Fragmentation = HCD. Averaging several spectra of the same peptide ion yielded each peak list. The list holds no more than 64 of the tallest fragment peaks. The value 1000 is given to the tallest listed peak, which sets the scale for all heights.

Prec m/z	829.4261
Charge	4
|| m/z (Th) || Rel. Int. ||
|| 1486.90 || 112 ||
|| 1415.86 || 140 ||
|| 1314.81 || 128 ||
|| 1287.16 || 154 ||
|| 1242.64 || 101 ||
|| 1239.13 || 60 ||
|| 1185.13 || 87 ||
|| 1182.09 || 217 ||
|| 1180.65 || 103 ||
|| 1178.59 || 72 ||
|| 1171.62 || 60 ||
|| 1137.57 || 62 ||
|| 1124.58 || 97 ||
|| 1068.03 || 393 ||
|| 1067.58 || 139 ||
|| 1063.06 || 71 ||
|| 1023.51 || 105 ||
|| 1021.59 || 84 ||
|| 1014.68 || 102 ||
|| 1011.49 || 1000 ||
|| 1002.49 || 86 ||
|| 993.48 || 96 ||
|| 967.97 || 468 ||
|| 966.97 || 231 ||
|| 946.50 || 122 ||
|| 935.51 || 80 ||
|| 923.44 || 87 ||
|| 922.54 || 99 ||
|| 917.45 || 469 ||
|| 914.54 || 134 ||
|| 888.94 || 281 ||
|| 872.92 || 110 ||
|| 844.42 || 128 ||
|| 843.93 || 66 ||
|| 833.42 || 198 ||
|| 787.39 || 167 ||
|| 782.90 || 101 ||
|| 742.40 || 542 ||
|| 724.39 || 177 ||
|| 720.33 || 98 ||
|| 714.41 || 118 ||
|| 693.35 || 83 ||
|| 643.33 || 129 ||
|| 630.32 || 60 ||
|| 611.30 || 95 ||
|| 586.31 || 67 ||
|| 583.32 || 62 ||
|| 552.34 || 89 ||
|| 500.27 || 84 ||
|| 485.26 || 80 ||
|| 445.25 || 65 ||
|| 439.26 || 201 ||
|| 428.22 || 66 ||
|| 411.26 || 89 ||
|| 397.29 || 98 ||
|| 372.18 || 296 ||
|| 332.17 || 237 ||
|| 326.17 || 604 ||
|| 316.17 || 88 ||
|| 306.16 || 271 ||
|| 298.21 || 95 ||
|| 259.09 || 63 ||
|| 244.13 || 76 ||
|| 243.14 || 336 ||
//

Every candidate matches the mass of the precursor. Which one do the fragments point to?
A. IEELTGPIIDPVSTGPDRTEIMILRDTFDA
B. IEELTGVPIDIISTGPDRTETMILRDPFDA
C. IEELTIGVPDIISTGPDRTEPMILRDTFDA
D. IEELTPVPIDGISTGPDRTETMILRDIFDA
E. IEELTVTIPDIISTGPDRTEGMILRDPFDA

It is B, IEELTGVPIDIISTGPDRTETMILRDPFDA. The b and y ions that match come to 6 for A, 20 for B, 15 for C, 4 for D and 8 for E.

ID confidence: 0.99
Peak annotations: 243.14 b2; 259.09 int(EE); 326.17 int(PID); 372.18 b3; 439.26 int(PIDI); 485.26 b4; 552.34 int(PIDII); 586.31 b5; 643.33 b6; 714.41 a7; 720.33 y6; 724.39 b7-H2O; 742.40 b7; 782.90 y13++; 833.42 y7; 888.94 y15++; 917.45 y16++; 946.50 y8; 967.97 y17++; 1002.49 y18-H2O++; 1011.49 y18++; 1068.03 y19++; 1124.58 y20++; 1178.59 y10; 1180.65 b11; 1182.09 y21++; 1287.16 y23++